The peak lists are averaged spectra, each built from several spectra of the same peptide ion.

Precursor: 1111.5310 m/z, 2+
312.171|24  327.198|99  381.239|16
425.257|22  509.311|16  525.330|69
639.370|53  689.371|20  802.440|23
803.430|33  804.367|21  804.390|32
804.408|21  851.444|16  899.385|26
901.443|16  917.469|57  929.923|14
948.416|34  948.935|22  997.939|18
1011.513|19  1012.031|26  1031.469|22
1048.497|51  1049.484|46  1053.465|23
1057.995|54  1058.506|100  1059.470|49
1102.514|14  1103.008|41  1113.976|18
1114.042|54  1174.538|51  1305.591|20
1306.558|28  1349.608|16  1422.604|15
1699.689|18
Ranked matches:
#1 VNIVVNYDMPDSADTYLHR (99%)
Mods: none | Theoretical neutral mass: 2221.0474 Da
Peak assignments:
ion	m/z
y2+	312.171
b3+	327.198
y3+	425.257
b5+	525.330
b6+	639.370
y5+	689.371
b7+	802.440
y6+	804.408
b8+	917.469
y16++	948.416
b9-NH3+	1031.469
b9+	1048.497
b9+ 13C	1049.484
y18-NH3++	1053.465
y9-H2O+	1059.470
precursor-H2O++	1102.514
precursor-NH3++	1103.008
y10+	1174.538
y11+	1305.591

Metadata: The sample was obtained from Zea mays. Fragmented using CID.